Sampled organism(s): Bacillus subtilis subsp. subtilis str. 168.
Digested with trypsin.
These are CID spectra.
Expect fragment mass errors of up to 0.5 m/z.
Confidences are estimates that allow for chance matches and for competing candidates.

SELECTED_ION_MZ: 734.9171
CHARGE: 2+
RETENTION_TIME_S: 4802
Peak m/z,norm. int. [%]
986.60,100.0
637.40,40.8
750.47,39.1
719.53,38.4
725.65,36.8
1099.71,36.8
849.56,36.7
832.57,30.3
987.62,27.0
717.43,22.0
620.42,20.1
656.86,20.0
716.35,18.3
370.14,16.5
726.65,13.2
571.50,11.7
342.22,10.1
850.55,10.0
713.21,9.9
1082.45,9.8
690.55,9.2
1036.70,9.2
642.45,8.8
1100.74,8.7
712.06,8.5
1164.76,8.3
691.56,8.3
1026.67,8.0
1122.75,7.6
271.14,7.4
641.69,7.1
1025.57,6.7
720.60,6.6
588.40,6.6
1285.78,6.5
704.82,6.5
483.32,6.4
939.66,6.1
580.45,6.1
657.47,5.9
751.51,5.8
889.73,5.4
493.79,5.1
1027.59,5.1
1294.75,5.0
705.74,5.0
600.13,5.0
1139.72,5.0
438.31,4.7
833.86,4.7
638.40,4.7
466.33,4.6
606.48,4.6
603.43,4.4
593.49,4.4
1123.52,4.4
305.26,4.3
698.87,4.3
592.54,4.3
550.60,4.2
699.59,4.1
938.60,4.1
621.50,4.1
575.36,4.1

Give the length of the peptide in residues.
14 residues.

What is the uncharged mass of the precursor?
1467.820 Da, from (m/z − 1.00728) × 2.

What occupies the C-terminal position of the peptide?
Lysine [K].

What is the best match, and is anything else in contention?
GVNVIHVLGFQSAK (secure)

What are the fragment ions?
271.14 (b3); 305.26 (y3); 342.22 (a4); 370.14 (b4); 466.33 (b5-NH3); 483.32 (b5); 493.79 (y9 2+); 580.45 (y5); 592.54 (a6); 603.43 (b6-NH3); 620.42 (b6); 621.50 (b6 isotope); 637.40 (y6); 638.40 (y6 isotope); 656.86 (y12 2+); 719.53 (b7); 720.60 (b7 isotope); 725.65 (prec-H2O 2+); 750.47 (y7); 751.51 (y7 isotope); 832.57 (b8); 849.56 (y8); 850.55 (y8 isotope); 889.73 (b9); 986.60 (y9); 987.62 (y9 isotope); 1036.70 (b10); 1099.71 (y10); 1100.74 (y10 isotope); 1164.76 (b11)

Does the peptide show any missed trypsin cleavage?
No missed cleavages.

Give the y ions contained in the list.
y3, y5, y6, y7, y8, y9, y10 and y12.

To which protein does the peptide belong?
Dihydroorotate dehydrogenase B (NAD(+)), electron transfer subunit (pyrK, P25983), residues 133 to 146.

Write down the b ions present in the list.
b3, b4, b5, b6, b7, b8, b9, b10 and b11.